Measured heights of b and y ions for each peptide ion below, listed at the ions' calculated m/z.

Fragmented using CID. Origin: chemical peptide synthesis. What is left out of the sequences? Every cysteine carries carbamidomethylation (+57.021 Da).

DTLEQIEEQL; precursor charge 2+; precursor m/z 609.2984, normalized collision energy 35
217.082	1	b_2
260.160	9	y_2
330.166	3	b_3
389.203	18	y_3
459.209	19	b_4
518.246	63	y_4
587.267	44	b_5
631.330	25	y_5
700.351	100	b_6
759.388	20	y_6
829.394	40	b_7
888.431	9	y_7
958.436	18	b_8
1001.515	2	y_8
1086.495	25	b_9
1102.563	1	y_9

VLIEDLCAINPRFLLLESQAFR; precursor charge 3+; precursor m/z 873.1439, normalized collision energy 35
322.187	3	y_2
326.244	3	b_3
455.286	4	b_4
482.267	1	y_8(2+)
521.283	4	y_4
570.313	4	b_5
608.315	12	y_5
683.397	10	b_6
690.393	1	y_11(2+)
697.877	6	b_12(2+)
737.358	23	y_6
738.920	48	y_12(2+)
795.941	100	y_13(2+)
827.953	7	b_14(2+)
843.428	8	b_7
850.442	16	y_7
852.483	35	y_14(2+)
884.495	3	b_15(2+)
888.002	30	y_15(2+)
914.465	14	b_8
941.037	11	b_16(2+)
963.526	7	y_8
968.017	57	y_16(2+)
1005.558	7	b_17(2+)
1024.559	17	y_17(2+)
1027.549	29	b_9
1049.074	4	b_18(2+)
1076.610	4	y_9
1082.073	41	y_18(2+)
1141.592	18	b_10
1146.594	57	y_19(2+)
1148.622	9	b_20(2+)
1203.136	55	y_20(2+)
1222.156	6	b_21(2+)
1223.678	4	y_10
1259.678	4	y_21(2+)
1394.746	1	b_12
1654.899	1	b_14

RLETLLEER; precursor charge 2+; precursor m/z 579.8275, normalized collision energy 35
175.119	11	y_1
270.192	3	b_2
304.162	71	y_2
307.187	1	b_5(2+)
363.729	1	b_6(2+)
399.235	9	b_3
428.250	1	b_7(2+)
433.204	1	y_3
500.283	2	b_4
501.777	1	y_8(2+)
546.288	3	y_4
613.367	7	b_5
659.372	2	y_5
726.451	18	b_6
760.420	16	y_6
855.493	100	b_7
889.463	7	y_7
984.536	27	b_8
1002.547	13	y_8

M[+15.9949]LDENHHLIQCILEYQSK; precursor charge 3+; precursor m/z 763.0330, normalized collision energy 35
234.145	8	y_2
261.127	12	b_2
263.137	1	y_4(2+)
362.203	8	y_3
376.154	10	b_3
384.200	4	y_6(2+)
440.742	4	y_7(2+)
447.182	16	b_7(2+)
503.724	55	b_8(2+)
505.196	12	b_4
520.758	7	y_8(2+)
525.267	51	y_4
560.266	49	b_9(2+)
584.787	20	y_9(2+)
619.239	7	b_5
624.296	75	b_10(2+)
641.329	8	y_10(2+)
654.309	58	y_5
697.871	8	y_11(2+)
704.311	63	b_11(2+)
756.298	8	b_6
766.401	1	y_12(2+)
767.393	18	y_6
817.395	47	b_13(2+)
834.930	8	y_13(2+)
880.477	49	y_7
881.916	50	b_14(2+)
891.951	19	y_14(2+)
893.357	24	b_7
956.473	31	y_15(2+)
963.448	19	b_15(2+)
1006.441	22	b_8
1013.986	100	y_16(2+)
1027.477	10	b_16(2+)
1040.508	62	y_8
1070.528	23	y_17(2+)
1070.993	23	b_17(2+)
1119.525	31	b_9
1168.567	43	y_9
1247.584	10	b_10
1281.651	19	y_10
1394.735	4	y_11
1407.614	1	b_11
1520.698	2	b_12
1531.794	1	y_12
1633.782	1	b_13